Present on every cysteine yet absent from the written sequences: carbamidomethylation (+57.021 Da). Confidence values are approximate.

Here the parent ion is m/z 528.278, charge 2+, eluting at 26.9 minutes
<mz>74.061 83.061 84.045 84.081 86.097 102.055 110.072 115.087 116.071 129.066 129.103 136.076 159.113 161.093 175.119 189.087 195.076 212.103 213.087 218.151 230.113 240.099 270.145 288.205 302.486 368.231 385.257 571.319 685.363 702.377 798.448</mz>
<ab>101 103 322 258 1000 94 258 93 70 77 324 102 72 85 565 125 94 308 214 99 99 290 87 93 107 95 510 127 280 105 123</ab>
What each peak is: 175.119 -> y1 +R, 288.205 -> y2 +I, 385.257 -> y3 +P, 571.319 -> y5 +GE, 685.363 -> y6 +N, 798.448 -> y7 +L, 368.231 -> y3-NH3, 240.099 -> b2-H2O, 230.113 -> a2, 84.045 -> immonium E-H2O, 86.097 -> immonium L/I, 102.055 -> immonium E
Candidate peptides:
* QELNGEPIR: 0.98
Elemental formula: C44H74N14O16
Calculated monoisotopic mass: 1054.5407 Da
Matched intensity: 57%
Backbone bonds with an ion: 6 of 8
Observed mass: 1054.541 Da
Residues whose order the peaks leave open: Q1-E2, G5-E6

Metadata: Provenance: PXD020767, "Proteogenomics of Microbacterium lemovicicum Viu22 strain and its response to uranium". Taxon: Microbacterium sp. LEw-1055. Sample conditions: strain: Viu22. Proteolysis was carried out with trypsin. Mass spectrometer used: Q Exactive HF.